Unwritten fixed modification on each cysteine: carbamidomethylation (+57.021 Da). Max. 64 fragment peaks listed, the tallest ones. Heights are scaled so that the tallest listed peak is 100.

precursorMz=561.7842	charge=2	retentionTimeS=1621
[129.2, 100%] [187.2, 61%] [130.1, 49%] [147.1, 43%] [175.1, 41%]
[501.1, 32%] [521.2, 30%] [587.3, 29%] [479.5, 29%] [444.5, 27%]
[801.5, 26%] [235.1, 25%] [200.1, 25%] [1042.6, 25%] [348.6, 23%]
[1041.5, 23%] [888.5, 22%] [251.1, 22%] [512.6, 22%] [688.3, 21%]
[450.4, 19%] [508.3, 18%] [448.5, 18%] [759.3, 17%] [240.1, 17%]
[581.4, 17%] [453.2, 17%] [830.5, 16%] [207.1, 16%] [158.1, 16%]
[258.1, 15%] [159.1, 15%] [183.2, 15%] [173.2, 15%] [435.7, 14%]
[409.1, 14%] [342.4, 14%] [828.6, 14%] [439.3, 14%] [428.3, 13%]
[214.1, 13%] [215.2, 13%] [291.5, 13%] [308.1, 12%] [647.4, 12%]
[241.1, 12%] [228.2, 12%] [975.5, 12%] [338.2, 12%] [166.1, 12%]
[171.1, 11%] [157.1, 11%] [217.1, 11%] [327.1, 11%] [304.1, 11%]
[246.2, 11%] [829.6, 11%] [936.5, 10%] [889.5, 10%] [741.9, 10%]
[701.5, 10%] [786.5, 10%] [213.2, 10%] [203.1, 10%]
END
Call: M[+15.9949]SSLTHGFVK - 99%
Chemical formula: C49H79N13O15S
Calculated mass: 1121.5539 Da
Error: -0.1 ppm
Bond coverage: 7 of 9
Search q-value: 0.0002
Assignments: 129.2 = y1-H2O, 147.1 = y1, 207.1 = a2, 217.1 = b2-H2O, 228.2 = y2-H2O, 235.1 = b2, 246.2 = y2, 304.1 = b3-H2O, 508.3 = a5, 587.3 = y5, 688.3 = y6, 801.5 = y7, 888.5 = y8, 889.5 = y8 M+1, 975.5 = y9

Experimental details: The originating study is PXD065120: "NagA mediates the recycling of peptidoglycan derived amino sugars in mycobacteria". Sample species: Mycolicibacterium smegmatis. Experimental condition: material: whole cells; medium: Middlebrook 7H9; time: mid-exponential phase (OD600 0.8); genotype: wild type. Protease: trypsin. MS instrument: Orbitrap Fusion. Fragment m/z values are accurate only to about 0.5.